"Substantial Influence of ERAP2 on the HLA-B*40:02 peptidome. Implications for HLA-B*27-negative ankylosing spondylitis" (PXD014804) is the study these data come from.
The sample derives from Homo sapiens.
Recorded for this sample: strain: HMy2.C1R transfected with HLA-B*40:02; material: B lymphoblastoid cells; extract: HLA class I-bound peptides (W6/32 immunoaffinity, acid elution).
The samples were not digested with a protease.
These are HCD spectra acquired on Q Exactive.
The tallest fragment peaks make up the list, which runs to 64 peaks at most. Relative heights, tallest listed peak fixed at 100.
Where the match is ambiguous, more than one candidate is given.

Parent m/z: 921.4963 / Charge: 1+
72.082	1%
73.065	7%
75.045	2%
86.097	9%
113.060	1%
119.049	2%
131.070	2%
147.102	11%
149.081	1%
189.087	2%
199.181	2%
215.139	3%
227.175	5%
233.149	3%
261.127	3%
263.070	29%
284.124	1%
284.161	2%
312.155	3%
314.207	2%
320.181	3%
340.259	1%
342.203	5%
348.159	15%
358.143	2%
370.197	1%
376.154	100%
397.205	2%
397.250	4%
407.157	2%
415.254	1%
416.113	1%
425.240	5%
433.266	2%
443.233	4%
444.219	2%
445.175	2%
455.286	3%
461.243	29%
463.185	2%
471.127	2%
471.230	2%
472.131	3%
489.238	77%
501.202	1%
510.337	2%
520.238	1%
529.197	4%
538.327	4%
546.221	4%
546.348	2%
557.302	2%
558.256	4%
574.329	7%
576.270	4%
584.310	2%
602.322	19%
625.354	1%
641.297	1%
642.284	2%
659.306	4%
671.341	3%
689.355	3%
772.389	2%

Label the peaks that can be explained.
86.097 [L/I immonium], 189.087 [int(ST)], 199.181 [int(LI-CO)], 215.139 [y2-H2O], 227.175 [int(LI)], 233.149 [y2], 263.070 [b2], 312.155 [b3-CH4SO], 314.207 [int(IIS)], 320.181 [y3], 340.259 [int(LII)], 342.203 [int(DLI)], 348.159 [a3], 376.154 [b3], 415.254 [y4-H2O], 425.240 [b4-CH4SO], 433.266 [y4], 455.286 [int(DLII)], 461.243 [a4], 471.230 [b4-H2O], 489.238 [b4], 538.327 [b5-CH4SO], 546.348 [y5], 574.329 [a5], 584.310 [b5-H2O], 602.322 [b5], 625.354 [b6-CH4SO], 671.341 [b6-H2O], 689.355 [b6], 772.389 [b7-H2O]

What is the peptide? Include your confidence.
M[Oxidation]DLIISTL
Match confidence: 99%
Other possibilities: nothing close

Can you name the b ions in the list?
b2, b3, b4, b5 and b6.

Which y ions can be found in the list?
y2, y3, y4 and y5.

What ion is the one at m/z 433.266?
The ion y4 gives the peak at m/z 433.266; it corresponds to the last 4 residues (ISTL), charge 1+.